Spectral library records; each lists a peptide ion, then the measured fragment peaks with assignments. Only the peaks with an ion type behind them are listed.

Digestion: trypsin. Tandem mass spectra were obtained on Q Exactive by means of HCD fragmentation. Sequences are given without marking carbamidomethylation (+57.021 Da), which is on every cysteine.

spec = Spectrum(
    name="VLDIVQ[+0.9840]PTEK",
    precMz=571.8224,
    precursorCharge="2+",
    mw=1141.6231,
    peak_mz=[102.06, 129.10, 130.09, 147.11, 185.17, 213.16, 328.19, 456.25, 474.26, 585.29, 603.30, 702.37, 930.48],
    ab=[42, 20, 12, 26, 100, 31, 34, 10, 54, 10, 10, 18, 48],
    assignment=["Imm-E", "y1-H2O", "y1-NH3", "y1", "a2", "b2", "b3", "y4-H2O", "y4", "y5-H2O", "y5", "y6", "y8"]
)
Est. probability: 0.99

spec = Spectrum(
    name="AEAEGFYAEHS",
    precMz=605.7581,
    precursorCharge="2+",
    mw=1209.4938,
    peak_mz=[102.06, 110.07, 120.08, 136.08, 173.09, 201.09, 225.10, 243.11, 244.13, 258.11, 267.11, 272.13, 372.15, 443.19, 810.34, 939.38, 1010.42],
    ab=[27, 35, 28, 53, 79, 100, 12, 35, 72, 9, 14, 26, 10, 17, 25, 9, 17],
    assignment=["Imm-E", "Imm-H", "Imm-F", "Imm-Y", "a2", "b2", "y2-H2O", "y2", "a3", "int. AEG", "int. EH", "b3", "y3", "y4", "y7", "y8", "y9"]
)
Est. probability: 0.99

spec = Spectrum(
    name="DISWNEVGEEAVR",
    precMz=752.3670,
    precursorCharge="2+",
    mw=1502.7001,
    peak_mz=[159.09, 175.12, 201.12, 229.12, 585.78, 660.33, 759.40, 888.44, 1002.49],
    ab=[9, 6, 13, 8, 100, 9, 7, 4, 8],
    assignment=["Imm-W", "y1", "a2", "b2", "y10-H2O^2", "y6", "y7", "y8", "y9"]
)
Est. probability: 0.90